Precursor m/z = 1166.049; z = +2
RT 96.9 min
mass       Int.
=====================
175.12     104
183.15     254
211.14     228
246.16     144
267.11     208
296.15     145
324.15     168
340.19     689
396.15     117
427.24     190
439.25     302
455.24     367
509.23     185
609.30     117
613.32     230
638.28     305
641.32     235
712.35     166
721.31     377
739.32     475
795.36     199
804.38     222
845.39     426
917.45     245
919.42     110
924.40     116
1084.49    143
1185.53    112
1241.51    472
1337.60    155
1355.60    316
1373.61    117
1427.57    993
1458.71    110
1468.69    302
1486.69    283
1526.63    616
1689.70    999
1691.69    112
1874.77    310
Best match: HEELETPTFTTSIPIEVSGED
Confidence in the match: 90%
Formula: C101H155N23O40 | Calculated monoisotopic mass: 2330.0802 Da | Observed mass: 2330.083 Da
Annotation: {"y8": 845.39, "b2": 267.11, "b3": 396.15, "b4": 509.23, "b5": 638.28, "b6": 739.32, "b9": 1084.49, "b10": 1185.53, "b12": 1373.61, "b13": 1486.69, "b6-H2O": 721.31, "b8-H2O": 919.42, "b12-H2O": 1355.60, "b13-H2O": 1468.69, "a13": 1458.71, "internal-PIE": 340.19, "internal-PIEV": 439.25}
Likely co-fragmented peptide: AFVHWYVGEGMEEGEFSEAR (2+), giving y1 175.12, y2 246.16, b4 455.24, y5 609.30, b5 641.32, y7 795.36, b6 804.38, y8 924.40, y11 1241.51, y13 1427.57, y14 1526.63, y15 1689.70

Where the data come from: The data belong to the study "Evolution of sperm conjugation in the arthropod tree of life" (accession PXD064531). Recorded for this sample: organism: Cuerna striata; material: spermatostyles (pooled from several males); extract: SDS-PAGE gel slice, in-gel tryptic digest; fraction: gel slice 4. Proteolysis: trypsin. Instrument = Orbitrap Fusion Lumos.